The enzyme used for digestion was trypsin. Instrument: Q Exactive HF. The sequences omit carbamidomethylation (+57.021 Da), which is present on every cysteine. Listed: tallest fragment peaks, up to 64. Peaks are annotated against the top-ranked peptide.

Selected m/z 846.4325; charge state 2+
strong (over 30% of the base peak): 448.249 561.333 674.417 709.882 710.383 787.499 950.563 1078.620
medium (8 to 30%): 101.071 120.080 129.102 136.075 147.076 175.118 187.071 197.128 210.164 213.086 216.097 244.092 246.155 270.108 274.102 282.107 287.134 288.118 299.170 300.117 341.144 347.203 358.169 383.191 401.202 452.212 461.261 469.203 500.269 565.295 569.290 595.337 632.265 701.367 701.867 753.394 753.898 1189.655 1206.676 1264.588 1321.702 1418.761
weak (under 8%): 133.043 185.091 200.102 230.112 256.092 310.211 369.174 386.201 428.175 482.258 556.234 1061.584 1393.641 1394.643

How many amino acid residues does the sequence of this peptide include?
15 residues long.

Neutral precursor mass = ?
Multiplying (m/z − 1.00728) by 2 gives a neutral mass of 1690.850 Da.

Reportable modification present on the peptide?
Yes. To report: deamidation on N2.

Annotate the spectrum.
y1 +R at 175.118, y2 +A at 246.155, y3 +T at 347.203, y4 +T at 448.249, y5 +L at 561.333, y6 +I at 674.417, y7 +L at 787.499, y8 +Y at 950.563, y9 +Q at 1078.620, y10 +Q at 1206.676, y11 +D at 1321.702, y12 +P at 1418.761, y12^2 at 709.882, y13^2 +S at 753.394, b2 +AN[Deamidated] at 187.071, b3 +S at 274.102, y9-NH3 at 1061.584, y10-NH3 at 1189.655, y12-NH3^2 at 701.367, b3-H2O at 256.092, internal-SP at 185.091, internal-PD at 213.086, internal-DQ-CO at 216.097, internal-DQ at 244.092, internal-N[Deamidated]SP-H2O at 282.107, internal-N[Deamidated]SP at 300.117, internal-PDQ at 341.144, internal-SPDQ at 428.175, internal-PDQQ at 469.203, internal-PDQQY at 632.265, Q immonium at 101.071, Y immonium at 136.075, y12-NH3^2+i at 701.867, y12^2+i at 710.383, y13^2+i at 753.898

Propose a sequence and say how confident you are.
AN[Deamidated]SPDQQYLILTTAR (0.98)

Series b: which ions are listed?
b2 and b3.

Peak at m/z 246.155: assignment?
Identity of m/z 246.155: y2 - the last 2 residues (AR), charge 1+.

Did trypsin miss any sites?
Count: 0.

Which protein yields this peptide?
Vacuolar protein sorting-associated protein 35 (LOC116306444, A0A6P8IYX6, Actinia tenebrosa), residues 502 to 516.